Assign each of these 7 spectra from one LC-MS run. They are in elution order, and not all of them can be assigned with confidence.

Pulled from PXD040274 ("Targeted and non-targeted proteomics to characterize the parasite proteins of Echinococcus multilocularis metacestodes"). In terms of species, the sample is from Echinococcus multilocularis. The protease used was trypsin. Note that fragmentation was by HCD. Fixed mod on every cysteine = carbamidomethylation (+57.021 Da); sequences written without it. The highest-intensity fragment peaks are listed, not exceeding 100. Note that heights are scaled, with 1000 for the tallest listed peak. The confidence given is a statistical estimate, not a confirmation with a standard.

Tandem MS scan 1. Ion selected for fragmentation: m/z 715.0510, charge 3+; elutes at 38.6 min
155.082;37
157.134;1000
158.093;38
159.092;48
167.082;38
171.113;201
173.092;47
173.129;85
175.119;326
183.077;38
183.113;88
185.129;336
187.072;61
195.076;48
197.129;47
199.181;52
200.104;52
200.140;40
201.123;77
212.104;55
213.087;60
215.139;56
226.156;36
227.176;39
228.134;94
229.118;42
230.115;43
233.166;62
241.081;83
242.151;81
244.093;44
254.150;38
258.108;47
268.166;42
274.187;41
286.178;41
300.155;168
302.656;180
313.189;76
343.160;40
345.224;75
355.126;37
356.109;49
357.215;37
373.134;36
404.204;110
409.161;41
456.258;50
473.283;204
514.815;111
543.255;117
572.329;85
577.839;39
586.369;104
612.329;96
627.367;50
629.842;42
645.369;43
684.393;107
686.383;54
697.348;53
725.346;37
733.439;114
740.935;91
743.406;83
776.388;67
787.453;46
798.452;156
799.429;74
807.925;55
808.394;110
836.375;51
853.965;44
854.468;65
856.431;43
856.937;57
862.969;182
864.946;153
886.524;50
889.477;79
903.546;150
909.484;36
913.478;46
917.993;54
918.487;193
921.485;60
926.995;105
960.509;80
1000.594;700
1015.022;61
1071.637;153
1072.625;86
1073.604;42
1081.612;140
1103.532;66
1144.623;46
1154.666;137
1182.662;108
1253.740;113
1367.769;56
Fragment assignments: 175.119 [y1+], 514.815 [y9++], 572.329 [y10++], 629.842 [y11++], 686.383 [y12++], 743.406 [y13++], 807.925 [y14++], 864.946 [y15++], 921.485 [y16++], 171.113 [b2+], 300.155 [b3+], 158.093 [y1-NH3+], 856.431 [y15-NH3++], 856.937 [y15-NH3++ isotope]
Candidates, best first:
1) LGEINENLDDASLLAEIRR picked at isotope +2	0.99

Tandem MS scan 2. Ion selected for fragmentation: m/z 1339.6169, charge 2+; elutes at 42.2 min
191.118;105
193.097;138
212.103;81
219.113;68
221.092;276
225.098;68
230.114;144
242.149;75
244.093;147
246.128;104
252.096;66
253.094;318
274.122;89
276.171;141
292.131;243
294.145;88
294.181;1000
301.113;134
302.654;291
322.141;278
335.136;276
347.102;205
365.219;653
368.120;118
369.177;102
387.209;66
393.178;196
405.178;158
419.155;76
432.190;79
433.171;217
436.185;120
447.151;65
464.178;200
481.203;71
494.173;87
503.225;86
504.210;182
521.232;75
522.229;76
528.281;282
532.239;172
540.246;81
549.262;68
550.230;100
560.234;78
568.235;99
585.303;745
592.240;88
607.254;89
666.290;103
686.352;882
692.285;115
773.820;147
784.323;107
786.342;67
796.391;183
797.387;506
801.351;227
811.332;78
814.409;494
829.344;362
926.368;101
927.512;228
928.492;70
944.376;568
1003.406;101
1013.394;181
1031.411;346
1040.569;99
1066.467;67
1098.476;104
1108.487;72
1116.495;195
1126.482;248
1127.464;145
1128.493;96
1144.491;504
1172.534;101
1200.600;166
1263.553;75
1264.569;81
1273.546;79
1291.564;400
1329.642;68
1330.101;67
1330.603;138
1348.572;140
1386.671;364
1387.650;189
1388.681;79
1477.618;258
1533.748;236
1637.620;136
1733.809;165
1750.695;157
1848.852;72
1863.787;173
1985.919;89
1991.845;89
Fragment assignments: 294.181 [y2+], 365.219 [y3+], 528.281 [y4+], 585.303 [y5+], 686.352 [y6+], 814.409 [y7+], 1040.569 [y9+], 1200.600 [y10+], 1329.642 [y11+], 1386.671 [y12+], 1533.748 [y13+], 1848.852 [y16+], 1985.919 [y17+], 221.092 [b2+], 335.136 [b3+], 464.178 [b4+], 692.285 [b6+], 829.344 [b7+], 944.376 [b8+], 1031.411 [b9+], 1144.491 [b10+], 1291.564 [b11+], 1348.572 [b12+], 1477.618 [b13+], 1863.787 [b16+], 1991.845 [b17+], 276.171 [y2-H2O+], 796.391 [y7-H2O+], 797.387 [y7-NH3+], 447.151 [b4-NH3+], 560.234 [b5-NH3+], 811.332 [b7-H2O+], 926.368 [b8-H2O+], 1013.394 [b9-H2O+], 1126.482 [b10-H2O+], 1127.464 [b10-NH3+], 1273.546 [b11-H2O+], 666.290 [b12-NH3++], 1066.467 [b19-H2O++], 193.097 [a2+], 436.185 [a4+], 801.351 [a7+], 1003.406 [a9+], 1116.495 [a10+], 1330.101 [precursor-H2O++], 1330.603 [precursor-NH3++], 191.118 [internal AF-CO], 212.103 [internal QT-H2O], 219.113 [internal AF], 225.098 [internal DH-CO], 230.114 [internal QT], 242.149 [internal IQ], 244.093 [internal NE], 246.128 [internal CL-CO], 253.094 [internal DH], 274.122 [internal CL], 292.131 [internal GYA], 301.113 [internal GNE], 322.141 [internal TGY], 347.102 [internal GEC], 368.120 [internal DHD], 393.178 [internal TGYA], 481.203 [internal LDHD], 494.173 [internal FGEC]
Candidates, best first:
1) YGNELDHDSLFGECLIQTGYAFK picked at isotope +1	0.99

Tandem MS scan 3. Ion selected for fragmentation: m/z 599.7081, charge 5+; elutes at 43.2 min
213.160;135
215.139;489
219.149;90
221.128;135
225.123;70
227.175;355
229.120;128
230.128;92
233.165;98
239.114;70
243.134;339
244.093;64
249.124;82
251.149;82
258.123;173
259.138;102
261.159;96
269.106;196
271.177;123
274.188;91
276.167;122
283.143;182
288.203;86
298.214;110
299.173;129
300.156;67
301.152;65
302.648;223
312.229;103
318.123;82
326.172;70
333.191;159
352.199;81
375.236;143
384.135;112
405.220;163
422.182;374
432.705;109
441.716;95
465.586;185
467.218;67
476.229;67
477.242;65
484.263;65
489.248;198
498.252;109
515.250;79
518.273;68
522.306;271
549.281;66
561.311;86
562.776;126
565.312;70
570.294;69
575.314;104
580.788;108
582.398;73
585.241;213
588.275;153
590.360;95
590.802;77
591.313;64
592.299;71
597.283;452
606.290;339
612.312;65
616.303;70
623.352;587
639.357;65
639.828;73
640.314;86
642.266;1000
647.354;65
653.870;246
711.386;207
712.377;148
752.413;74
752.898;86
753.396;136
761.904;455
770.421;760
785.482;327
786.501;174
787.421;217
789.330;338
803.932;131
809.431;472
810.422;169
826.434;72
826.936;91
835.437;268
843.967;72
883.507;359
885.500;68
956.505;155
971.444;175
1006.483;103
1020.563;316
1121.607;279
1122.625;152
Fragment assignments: 276.167 [y2+], 375.236 [y3+], 522.306 [y4+], 623.352 [y5+], 770.421 [y6+], 883.507 [y7+], 1020.563 [y8+], 1121.607 [y9+], 561.311 [y9++], 653.870 [y11++], 711.386 [y12++], 761.904 [y13++], 835.437 [y14++], 269.106 [b2+], 384.135 [b3+], 441.716 [b8++], 498.252 [b9++], 562.776 [b10++], 606.290 [b11++], 259.138 [y2-NH3+], 752.413 [y6-H2O+], 753.396 [y6-NH3+], 752.898 [y13-H2O++], 826.434 [y14-H2O++], 826.936 [y14-NH3++], 432.705 [b8-H2O++], 489.248 [b9-H2O++], 597.283 [b11-H2O++], 301.152 [internal DGK], 352.199 [internal THL]
Candidates, best first:
1) HMDKPTATLESLFTDGKTHLFTFVTR picked at isotope +1	0.99

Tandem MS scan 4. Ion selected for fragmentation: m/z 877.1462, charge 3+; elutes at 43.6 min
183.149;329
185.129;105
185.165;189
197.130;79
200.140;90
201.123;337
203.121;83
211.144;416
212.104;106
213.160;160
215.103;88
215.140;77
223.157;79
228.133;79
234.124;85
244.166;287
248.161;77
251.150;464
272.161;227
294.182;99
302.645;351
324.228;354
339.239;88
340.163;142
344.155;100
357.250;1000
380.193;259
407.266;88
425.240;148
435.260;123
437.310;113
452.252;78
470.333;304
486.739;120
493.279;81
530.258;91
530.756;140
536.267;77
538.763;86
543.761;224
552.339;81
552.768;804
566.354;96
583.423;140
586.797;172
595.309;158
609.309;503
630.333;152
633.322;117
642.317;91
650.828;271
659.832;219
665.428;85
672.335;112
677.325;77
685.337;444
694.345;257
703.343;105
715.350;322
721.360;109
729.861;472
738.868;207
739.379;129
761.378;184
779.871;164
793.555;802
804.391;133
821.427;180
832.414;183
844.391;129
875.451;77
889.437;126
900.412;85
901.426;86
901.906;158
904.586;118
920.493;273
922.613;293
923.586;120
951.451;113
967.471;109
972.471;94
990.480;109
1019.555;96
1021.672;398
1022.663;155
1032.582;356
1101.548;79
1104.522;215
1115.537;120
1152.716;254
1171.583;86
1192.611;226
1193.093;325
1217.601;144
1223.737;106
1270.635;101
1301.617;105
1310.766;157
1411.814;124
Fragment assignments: 357.250 [y3+], 470.333 [y4+], 583.423 [y5+], 793.555 [y7+], 922.613 [y8+], 1021.672 [y9+], 1152.716 [y10+], 1223.737 [y11+], 1310.766 [y12+], 1411.814 [y13+], 251.150 [b2+], 380.193 [b3+], 493.279 [b4+], 630.333 [b5+], 761.378 [b6+], 832.414 [b7+], 889.437 [b8+], 990.480 [b9+], 1104.522 [b10+], 552.768 [b10++], 1217.601 [b11+], 609.309 [b11++], 659.832 [b12++], 703.343 [b13++], 738.868 [b14++], 804.391 [b15++], 339.239 [y3-H2O+], 904.586 [y8-H2O+], 972.471 [b9-H2O+], 486.739 [b9-H2O++], 543.761 [b10-H2O++], 1301.617 [b12-NH3+], 650.828 [b12-H2O++], 694.345 [b13-H2O++], 729.861 [b14-H2O++], 223.157 [a2+], 183.149 [internal PL-CO], 197.130 [internal LT-H2O], 200.140 [internal NL-CO], 211.144 [internal PL], 215.140 [internal LT], 228.133 [internal NL], 324.228 [internal PLL], 344.155 [internal AGTN], 437.310 [internal PLLL]
Candidates, best first:
1) LHELHMAGTNLTSAMVEPLLLPLK picked at isotope +1	0.99

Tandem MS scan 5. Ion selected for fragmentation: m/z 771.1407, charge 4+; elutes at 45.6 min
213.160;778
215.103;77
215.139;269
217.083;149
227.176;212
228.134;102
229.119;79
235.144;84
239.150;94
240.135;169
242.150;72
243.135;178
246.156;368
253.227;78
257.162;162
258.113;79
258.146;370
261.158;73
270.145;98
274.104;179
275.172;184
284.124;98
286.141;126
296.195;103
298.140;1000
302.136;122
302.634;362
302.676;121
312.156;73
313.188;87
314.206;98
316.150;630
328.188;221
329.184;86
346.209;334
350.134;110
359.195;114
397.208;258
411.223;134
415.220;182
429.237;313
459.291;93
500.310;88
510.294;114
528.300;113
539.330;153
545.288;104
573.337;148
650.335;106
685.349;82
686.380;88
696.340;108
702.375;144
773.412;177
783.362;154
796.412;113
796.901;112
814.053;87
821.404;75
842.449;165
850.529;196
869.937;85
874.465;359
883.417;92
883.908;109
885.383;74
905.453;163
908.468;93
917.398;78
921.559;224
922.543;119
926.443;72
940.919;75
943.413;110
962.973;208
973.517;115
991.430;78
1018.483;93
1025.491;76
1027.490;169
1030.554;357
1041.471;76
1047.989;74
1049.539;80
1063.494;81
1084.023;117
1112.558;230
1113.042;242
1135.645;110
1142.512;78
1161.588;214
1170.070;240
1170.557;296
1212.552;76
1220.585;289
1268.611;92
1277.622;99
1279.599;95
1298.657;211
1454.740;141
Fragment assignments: 275.172 [y2+], 346.209 [y3+], 459.291 [y4+], 573.337 [y5+], 702.375 [y6+], 773.412 [y7+], 874.465 [y8+], 973.517 [y9+], 1030.554 [y10+], 1161.588 [y11+], 1298.657 [y12+], 1454.740 [y14+], 796.412 [y15++], 869.937 [y16++], 905.453 [y17++], 962.973 [y18++], 1027.490 [y19++], 1084.023 [y20++], 1112.558 [y21++], 1170.070 [y22++], 1220.585 [y23++], 814.053 [y23+++], 213.160 [b2+], 328.188 [b3+], 415.220 [b4+], 528.300 [b5+], 257.162 [y2-H2O+], 258.146 [y2-NH3+], 329.184 [y3-NH3+], 685.349 [y6-NH3+], 1018.483 [y19-H2O++], 1268.611 [y24-NH3++], 397.208 [b4-H2O+], 510.294 [b5-H2O+], 500.310 [a5+], 274.104 [internal TDG], 284.124 [internal VDS-H2O], 286.141 [internal DGL], 296.195 [internal SLL-H2O], 298.140 [internal DSL-H2O], 302.136 [internal VDS], 313.188 [internal IAQ], 314.206 [internal SLL], 316.150 [internal DSL], 429.237 [internal DSLL]
Candidates, best first:
1) LVDSLLTDGLEDAFHGVHMGVTAENIAQK picked at isotope +1	0.99

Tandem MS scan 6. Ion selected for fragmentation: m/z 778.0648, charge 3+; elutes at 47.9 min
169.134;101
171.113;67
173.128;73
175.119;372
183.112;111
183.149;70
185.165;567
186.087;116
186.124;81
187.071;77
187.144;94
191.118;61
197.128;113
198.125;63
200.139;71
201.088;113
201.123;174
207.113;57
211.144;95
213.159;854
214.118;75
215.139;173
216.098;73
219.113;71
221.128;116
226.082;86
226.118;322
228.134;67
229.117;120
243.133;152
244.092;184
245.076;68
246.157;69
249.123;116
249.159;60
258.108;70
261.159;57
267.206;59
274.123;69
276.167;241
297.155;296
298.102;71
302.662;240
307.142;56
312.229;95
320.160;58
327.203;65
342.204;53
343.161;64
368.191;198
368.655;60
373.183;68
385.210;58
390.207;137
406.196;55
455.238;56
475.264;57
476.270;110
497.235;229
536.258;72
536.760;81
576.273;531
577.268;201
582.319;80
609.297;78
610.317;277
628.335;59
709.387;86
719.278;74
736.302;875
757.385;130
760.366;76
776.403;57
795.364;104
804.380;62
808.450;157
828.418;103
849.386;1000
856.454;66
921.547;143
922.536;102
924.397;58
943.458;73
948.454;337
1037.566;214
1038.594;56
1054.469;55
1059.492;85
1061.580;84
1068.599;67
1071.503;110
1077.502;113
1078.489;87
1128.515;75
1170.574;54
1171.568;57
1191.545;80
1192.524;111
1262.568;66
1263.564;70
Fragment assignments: 175.119 [y1+], 276.167 [y2+], 390.207 [y3+], 576.273 [y5+], 736.302 [y6+], 368.655 [y6++], 849.386 [y7+], 948.454 [y8+], 1077.502 [y9+], 1191.545 [y10+], 1262.568 [y11+], 213.159 [b2+], 312.229 [b3+], 808.450 [b8+], 921.547 [b9+], 1068.599 [b10+], 373.183 [y3-NH3+], 719.278 [y6-NH3+], 1059.492 [y9-H2O+], 185.165 [a2+], 169.134 [internal VP-CO], 186.087 [internal AN], 187.071 [internal GE], 191.118 [internal FA-CO], 197.128 [internal VP], 198.125 [internal PQ-CO], 201.088 [internal AE], 201.123 [internal EV-CO], 215.139 [internal EL-CO], 216.098 [internal NT], 219.113 [internal FA], 226.082 [internal NE-H2O], 226.118 [internal PQ], 229.117 [internal EV], 243.133 [internal EL], 244.092 [internal NE], 261.159 [internal LF], 274.123 [internal IC], 297.155 [internal PQA], 342.204 [internal EVI], 343.161 [internal NEV], 368.191 [internal PQAA], 385.210 [internal AAEL], 497.235 [internal PQAAE], 610.317 [internal PQAAEL], 1263.564 [y11+ isotope]
Candidates, best first:
1) LVVPQAAELFANEVICGENTR picked at isotope +2	0.60
2) LVVPQAAELFAN(deam)EVICGENTR picked at isotope +1	0.40
Either deamidation, or the instrument picked a heavier isotope.

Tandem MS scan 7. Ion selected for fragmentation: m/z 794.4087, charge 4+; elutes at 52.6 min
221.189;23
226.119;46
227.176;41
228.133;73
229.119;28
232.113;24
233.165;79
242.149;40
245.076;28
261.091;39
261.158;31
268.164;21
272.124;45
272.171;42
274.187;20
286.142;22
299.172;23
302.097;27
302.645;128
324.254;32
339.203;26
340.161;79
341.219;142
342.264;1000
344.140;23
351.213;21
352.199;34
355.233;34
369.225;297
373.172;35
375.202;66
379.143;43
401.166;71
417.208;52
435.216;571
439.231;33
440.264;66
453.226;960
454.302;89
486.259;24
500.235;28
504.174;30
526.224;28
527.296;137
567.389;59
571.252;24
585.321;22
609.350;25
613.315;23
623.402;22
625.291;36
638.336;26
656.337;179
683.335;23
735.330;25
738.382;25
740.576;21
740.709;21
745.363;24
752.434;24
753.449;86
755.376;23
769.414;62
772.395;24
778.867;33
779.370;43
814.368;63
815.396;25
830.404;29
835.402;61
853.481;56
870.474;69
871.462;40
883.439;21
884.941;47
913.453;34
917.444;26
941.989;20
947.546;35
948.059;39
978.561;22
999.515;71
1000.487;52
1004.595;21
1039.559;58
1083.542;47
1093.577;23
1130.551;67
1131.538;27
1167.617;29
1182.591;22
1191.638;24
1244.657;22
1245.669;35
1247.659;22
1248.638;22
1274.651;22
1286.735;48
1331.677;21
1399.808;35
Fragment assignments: 272.171 [y2+], 369.225 [y3+], 440.264 [y4+], 527.296 [y5+], 656.337 [y6+], 769.414 [y7+], 870.474 [y8+], 999.515 [y9+], 341.219 [b3+], 454.302 [b4+], 567.389 [b5+], 753.449 [b7+], 978.561 [b9+], 351.213 [y3-H2O+], 352.199 [y3-NH3+], 638.336 [y6-H2O+], 340.161 [internal PQN], 355.233 [internal LQL], 379.143 [internal FAC], 439.231 [internal PQNV], 504.174 [internal CVED]
Candidates, best first:
1) VLQLIGEPQNVFACVEDIM(ox)ETLESAPPR picked at isotope +3	0.70
2) VLQLIGEPQN(deam)VFACVEDIM(ox)ETLESAPPR picked at isotope +2	0.20
Either deamidation, or the instrument picked a heavier isotope.